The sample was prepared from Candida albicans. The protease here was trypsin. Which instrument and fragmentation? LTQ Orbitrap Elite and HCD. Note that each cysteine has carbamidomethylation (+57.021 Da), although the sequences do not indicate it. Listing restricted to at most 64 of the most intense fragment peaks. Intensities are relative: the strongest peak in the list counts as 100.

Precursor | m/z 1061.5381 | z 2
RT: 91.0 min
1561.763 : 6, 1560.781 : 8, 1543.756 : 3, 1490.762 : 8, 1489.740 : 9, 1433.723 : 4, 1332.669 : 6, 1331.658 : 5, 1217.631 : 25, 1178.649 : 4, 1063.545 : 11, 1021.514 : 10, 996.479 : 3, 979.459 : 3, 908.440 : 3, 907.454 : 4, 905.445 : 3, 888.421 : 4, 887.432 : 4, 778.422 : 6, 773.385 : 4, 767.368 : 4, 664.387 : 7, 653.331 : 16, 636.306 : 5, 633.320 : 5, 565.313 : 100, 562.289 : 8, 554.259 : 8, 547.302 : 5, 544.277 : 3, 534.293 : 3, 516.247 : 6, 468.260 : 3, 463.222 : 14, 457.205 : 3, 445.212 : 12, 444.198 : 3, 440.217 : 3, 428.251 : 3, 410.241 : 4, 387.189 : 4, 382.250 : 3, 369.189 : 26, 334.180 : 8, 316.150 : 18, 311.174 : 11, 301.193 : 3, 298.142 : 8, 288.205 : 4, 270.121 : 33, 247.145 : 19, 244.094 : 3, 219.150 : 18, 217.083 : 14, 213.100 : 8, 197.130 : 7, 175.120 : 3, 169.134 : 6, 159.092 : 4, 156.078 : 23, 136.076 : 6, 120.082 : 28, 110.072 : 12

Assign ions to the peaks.
imm. H (110.072); imm. F (120.082); y1 (156.078); PV-CO internal (169.134); PV internal (197.130); y2 (213.100); SE internal (217.083); a2 (219.150); NE internal (244.094); b2 (247.145); y3 (270.121); VSE-H2O internal (298.142); NPV internal (311.174); VSE internal (316.150); b3 (334.180); y4 (369.189); SEVA internal (387.189); NVPV internal (410.241); PVNE internal (440.217); b4-H2O (445.212); VNEN internal (457.205); b4 (463.222); y5 (468.260); a5 (534.293); b5-H2O (544.277); PVNEN internal (554.259); b5 (562.289); y6 (565.313); b6 (633.320); PVNENV internal (653.331); y7 (664.387); b8-H2O (773.385); y8 (778.422); b9-H2O (887.432); b9-NH3 (888.421); b9 (905.445); y9 (907.454); y10 (1021.514); y12 (1217.631); y13 (1331.658); y13 isotope (1332.669); y15 (1489.740); y16-NH3 (1543.756); y16 (1560.781)

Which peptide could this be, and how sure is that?
FVSEVAGTNPVNENVPVVGGH
Confidence in the match: firm, 99%

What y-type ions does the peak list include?
y1, y2, y3, y4, y5, y6, y7, y8, y9, y10, y12, y13, y15 and y16.

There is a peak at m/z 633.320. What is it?
Peak at m/z 633.320, assigned b6: the first 6 residues (FVSEVA), charge 1+.

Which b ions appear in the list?
b2, b3, b4, b5, b6 and b9.

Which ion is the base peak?
The ion observed at m/z 565.313 is y6. It represents the last 6 residues (PVVGGH), charge 1+.